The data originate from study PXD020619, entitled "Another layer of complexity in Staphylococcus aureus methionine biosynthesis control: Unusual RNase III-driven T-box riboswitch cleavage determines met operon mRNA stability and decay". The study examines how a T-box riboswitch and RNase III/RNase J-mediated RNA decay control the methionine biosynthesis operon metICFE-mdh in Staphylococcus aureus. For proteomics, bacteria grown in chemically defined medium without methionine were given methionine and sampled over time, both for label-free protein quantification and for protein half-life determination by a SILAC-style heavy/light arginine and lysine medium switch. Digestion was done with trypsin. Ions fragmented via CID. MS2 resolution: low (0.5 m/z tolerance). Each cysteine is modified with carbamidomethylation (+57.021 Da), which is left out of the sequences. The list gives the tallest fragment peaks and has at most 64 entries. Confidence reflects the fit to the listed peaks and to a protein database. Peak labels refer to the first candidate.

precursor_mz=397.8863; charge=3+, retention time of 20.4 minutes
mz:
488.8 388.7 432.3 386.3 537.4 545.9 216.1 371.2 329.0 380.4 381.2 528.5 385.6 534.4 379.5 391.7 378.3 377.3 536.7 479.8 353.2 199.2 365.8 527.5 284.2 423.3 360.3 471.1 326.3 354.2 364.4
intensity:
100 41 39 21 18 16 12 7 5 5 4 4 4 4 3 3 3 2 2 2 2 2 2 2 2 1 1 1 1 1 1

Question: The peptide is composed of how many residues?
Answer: It has 11 residues.

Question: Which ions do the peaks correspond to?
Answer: y7++ (388.7) | y8++ +S (432.3) | y9++ +L (488.8) | y10++ +N (545.9) | b2 +TN (216.1) | b3 +L (329.0)

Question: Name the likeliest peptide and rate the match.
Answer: TNLSGTAEK(+8)PR(+10)
Match probability: 0.99
Alternatives: none

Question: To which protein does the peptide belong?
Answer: Large ribosomal subunit protein uL18 (rplR, A6QJ76), residues 20 to 30.

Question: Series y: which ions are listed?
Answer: y7, y8, y9 and y10.

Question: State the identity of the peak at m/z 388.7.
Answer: You are looking at y7++ at m/z 388.7, which corresponds to the last 7 residues (GTAEKPR), charge 2+.

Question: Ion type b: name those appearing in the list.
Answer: b2 and b3.